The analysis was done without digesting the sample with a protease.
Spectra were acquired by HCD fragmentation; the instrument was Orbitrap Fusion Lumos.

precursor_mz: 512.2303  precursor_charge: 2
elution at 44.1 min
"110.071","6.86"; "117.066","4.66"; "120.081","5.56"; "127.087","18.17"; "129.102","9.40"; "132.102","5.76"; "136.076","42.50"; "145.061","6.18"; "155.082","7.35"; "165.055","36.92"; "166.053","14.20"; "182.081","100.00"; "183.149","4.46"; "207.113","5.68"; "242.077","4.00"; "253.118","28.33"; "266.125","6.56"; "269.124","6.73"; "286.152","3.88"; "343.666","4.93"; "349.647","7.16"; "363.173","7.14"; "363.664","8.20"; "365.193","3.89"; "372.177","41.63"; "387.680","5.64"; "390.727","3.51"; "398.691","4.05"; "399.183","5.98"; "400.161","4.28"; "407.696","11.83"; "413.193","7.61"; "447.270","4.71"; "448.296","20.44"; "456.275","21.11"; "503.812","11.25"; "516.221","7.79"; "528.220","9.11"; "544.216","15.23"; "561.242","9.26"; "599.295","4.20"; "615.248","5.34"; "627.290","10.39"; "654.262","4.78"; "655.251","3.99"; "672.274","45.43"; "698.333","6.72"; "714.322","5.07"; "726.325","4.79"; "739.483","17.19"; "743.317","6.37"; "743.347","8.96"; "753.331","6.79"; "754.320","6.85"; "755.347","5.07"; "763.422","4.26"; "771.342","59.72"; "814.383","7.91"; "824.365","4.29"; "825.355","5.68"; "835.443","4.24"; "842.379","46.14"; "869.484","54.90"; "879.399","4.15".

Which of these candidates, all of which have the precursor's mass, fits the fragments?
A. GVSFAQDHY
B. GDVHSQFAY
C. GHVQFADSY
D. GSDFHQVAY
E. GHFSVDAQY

It's D: GSDFHQVAY.

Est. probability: 0.99
Labelled peaks:
| m/z | ion |
|---|---|
| 182.081 | y(1) |
| 253.118 | y(2) |
| 879.399 | y(7) |
| 145.061 | b(2) |
| 544.216 | b(5) |
| 672.274 | b(6) |
| 771.342 | b(7) |
| 842.379 | b(8) |
| 242.077 | b(3)-H2O |
| 654.262 | b(6)-H2O |
| 655.251 | b(6)-NH3 |
| 753.331 | b(7)-H2O |
| 754.320 | b(7)-NH3 |
| 824.365 | b(8)-H2O |
| 825.355 | b(8)-NH3 |
| 117.066 | a(2) |
| 516.221 | a(5) |
| 743.347 | a(7) |
| 814.383 | a(8) |
| 266.125 | int(HQ) |
| 365.193 | int(HQV) |
| 400.161 | int(DFH) |
| 413.193 | int(FHQ) |
| 528.220 | int(DFHQ) |
| 110.071 | immonium H |
| 120.081 | immonium F |
| 136.076 | immonium Y |